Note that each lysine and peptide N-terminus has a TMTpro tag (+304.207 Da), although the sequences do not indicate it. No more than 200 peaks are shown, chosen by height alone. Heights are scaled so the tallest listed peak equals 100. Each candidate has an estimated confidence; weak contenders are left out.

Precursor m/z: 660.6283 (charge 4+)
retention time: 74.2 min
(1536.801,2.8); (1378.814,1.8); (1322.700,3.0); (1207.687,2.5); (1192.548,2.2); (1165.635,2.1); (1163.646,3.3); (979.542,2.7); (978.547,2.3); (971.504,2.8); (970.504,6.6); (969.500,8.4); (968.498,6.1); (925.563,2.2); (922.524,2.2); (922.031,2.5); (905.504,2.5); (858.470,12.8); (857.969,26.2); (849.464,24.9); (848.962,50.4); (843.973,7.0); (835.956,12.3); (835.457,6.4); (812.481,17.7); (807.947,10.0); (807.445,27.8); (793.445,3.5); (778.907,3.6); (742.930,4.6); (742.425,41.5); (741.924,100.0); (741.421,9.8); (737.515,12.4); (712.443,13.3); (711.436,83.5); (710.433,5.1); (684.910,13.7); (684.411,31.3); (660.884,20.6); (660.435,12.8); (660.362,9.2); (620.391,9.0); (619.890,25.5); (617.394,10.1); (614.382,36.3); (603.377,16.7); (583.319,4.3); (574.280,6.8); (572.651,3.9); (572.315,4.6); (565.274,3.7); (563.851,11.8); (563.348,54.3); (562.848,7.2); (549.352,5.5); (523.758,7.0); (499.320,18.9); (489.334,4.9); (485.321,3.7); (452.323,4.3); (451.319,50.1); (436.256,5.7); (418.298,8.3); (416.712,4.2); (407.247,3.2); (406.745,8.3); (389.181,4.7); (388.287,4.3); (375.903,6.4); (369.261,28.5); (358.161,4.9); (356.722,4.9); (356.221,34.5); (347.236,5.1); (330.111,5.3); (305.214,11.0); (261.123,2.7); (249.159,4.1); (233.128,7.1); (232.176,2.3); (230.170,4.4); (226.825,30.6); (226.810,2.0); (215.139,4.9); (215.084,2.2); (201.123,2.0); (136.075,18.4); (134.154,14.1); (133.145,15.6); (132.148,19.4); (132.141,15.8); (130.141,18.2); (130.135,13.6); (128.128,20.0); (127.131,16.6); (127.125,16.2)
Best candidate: KPYQLEDMTITPYK (99%)
Modifications: only the fixed ones | Mass error: -0.8 ppm | Bonds covered: 12 of 13 | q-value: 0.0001 | Source protein: Metallo-beta-lactamase superfamily protein (Bd3353, Q6MI25) | Protein positions: 173-186 | Residues the ladder does not order: P2-Y3
Peaks accounted for: 127.125 = reporter, 127.131 = reporter, 128.128 = reporter, 130.135 = reporter, 130.141 = reporter, 132.141 = reporter, 132.148 = reporter, 133.145 = reporter, 134.154 = reporter, 136.075 = Imm-Y, 215.139 = int. TI, 233.128 = int. PY-CO, 261.123 = int. PY, 305.214 = intact tag, 356.221 = y3++, 356.722 = y3++ M+1, 358.161 = int. LED, 369.261 = b1++, 389.181 = int. PYQ, 406.745 = y4++, 407.247 = y4++ M+1, 451.319 = y1, 452.323 = y1 M+1, 499.320 = b3++, 563.348 = b4++, 563.851 = b4++ M+1, 614.382 = y2, 619.890 = b5++, 620.391 = b5++ M+1, 684.411 = b6++, 684.910 = b6++ M+1, 711.436 = y3, 712.443 = y3 M+1, 737.515 = b1, 741.924 = b7++, 742.425 = b7++ M+1, 742.930 = b7++ M+2, 807.445 = b8++, 807.947 = b8++ M+1, 812.481 = y4, 848.962 = b9-H2O++, 849.464 = b9-H2O++ M+1, 857.969 = b9++, 858.470 = b9++ M+1, 905.504 = b10-H2O++, 925.563 = y5

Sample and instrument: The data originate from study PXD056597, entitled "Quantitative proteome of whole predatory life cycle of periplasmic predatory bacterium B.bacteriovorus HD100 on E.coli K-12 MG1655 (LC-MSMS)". Biological source: Bdellovibrio bacteriovorus HD100. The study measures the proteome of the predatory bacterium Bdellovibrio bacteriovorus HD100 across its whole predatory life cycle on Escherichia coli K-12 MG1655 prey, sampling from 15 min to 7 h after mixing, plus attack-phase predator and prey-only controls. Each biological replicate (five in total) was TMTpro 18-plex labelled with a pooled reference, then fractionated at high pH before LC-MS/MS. Sample details: strain: HD100 and K-12 MG1655; material: cell pellet; genotype: wild type; medium: Ca/HEPES buffer. Proteins were proteolysed with trypsin. Data were collected on Orbitrap Fusion Lumos.